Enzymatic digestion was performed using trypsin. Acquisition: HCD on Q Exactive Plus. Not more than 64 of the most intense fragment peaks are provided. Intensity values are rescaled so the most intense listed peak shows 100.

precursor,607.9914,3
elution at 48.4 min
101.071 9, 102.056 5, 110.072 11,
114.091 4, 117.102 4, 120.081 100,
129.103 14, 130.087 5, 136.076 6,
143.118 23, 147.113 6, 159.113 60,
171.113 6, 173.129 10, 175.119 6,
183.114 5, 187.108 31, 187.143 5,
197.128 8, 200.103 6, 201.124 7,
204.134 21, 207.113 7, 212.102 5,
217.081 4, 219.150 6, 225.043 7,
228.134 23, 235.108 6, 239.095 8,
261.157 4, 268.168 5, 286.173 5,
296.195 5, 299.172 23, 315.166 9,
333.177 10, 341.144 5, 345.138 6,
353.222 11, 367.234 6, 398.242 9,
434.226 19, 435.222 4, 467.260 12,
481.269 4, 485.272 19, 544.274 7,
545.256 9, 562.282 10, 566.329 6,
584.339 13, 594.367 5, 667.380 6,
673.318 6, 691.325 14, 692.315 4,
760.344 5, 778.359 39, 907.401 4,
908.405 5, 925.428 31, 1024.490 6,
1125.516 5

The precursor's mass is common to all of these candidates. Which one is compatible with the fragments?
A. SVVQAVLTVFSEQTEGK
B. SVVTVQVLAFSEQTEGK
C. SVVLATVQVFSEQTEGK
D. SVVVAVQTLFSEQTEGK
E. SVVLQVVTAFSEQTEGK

A
The b and y ion matches total 13 for A, 10 for B, 11 for C, 10 for D and 10 for E.

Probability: 99%
What each peak is: 101.071 [immonium Q]; 102.056 [immonium E]; 120.081 [immonium F]; 129.103 [y1-H2O]; 130.087 [y1-NH3]; 143.118 [int AV-CO]; 147.113 [y1]; 159.113 [a2]; 171.113 [int AV]; 173.129 [int TV-CO]; 183.114 [int TV-H2O]; 187.108 [b2]; 200.103 [int QA]; 201.124 [int TV]; 204.134 [y2]; 207.113 [int FS-CO]; 217.081 [int SE]; 228.134 [int VQ]; 235.108 [int FS]; 268.168 [b3-H2O]; 286.173 [b3]; 299.172 [int VQA]; 315.166 [y3-H2O]; 333.177 [y3]; 345.138 [int SEQ]; 398.242 [int VVQA]; 434.226 [y4]; 435.222 [int TVFS]; 467.260 [b5-H2O]; 485.272 [b5]; 544.274 [y5-H2O]; 545.256 [y5-NH3]; 562.282 [y5]; 566.329 [b6-H2O]; 584.339 [b6]; 673.318 [y6-H2O]; 691.325 [y6]; 760.344 [y7-H2O]; 778.359 [y7]; 908.405 [y8-NH3]; 925.428 [y8]; 1024.490 [y9]